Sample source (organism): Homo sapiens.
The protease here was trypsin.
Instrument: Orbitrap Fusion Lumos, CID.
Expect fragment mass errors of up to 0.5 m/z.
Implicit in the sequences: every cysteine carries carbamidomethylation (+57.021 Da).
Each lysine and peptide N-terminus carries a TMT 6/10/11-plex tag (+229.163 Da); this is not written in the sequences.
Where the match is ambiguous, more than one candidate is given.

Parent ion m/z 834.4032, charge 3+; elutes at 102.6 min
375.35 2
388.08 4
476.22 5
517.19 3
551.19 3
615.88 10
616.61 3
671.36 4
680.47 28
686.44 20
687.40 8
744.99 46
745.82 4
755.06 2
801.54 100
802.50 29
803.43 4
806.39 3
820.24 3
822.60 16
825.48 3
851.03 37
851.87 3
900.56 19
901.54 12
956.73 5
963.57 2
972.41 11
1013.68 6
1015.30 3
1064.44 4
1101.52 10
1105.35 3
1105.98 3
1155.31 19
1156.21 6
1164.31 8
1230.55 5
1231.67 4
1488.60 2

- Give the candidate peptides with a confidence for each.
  {"PEEEEEEEEELVDPLTTVR": "99%"}

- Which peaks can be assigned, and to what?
  375.35 y3 +TVR, 476.22 y4 +T, 686.44 y6 +PL, 900.56 y8 +VD, 972.41 b6, 1101.52 b7 +E, 1230.55 b8 +E, 615.88 b8(2+), 680.47 b9(2+) +E, 1488.60 b10 +E, 744.99 b10(2+), 851.03 b12(2+) +LV, 1164.31 b18(2+), 825.48 b5-H2O, 671.36 b9-H2O(2+), 1155.31 b18-H2O(2+), 801.54 y7 or b11(2+), 687.40 y6+i, 901.54 y8+i, 1231.67 b8+i

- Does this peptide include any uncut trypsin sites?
  Missed cleavages: none.

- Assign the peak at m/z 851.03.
  The annotation at m/z 851.03 is b12(2+), which stands for the first 12 residues (PEEEEEEEEELV), charge 2+.

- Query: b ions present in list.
  b6, b7, b8, b9, b10, b12 and b18.

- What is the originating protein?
  Cytochrome b-c1 complex subunit 6-like, mitochondrial (UQCRHL, A0A096LP55), residues 16 to 34 (not unique: other genes encoding it, 1).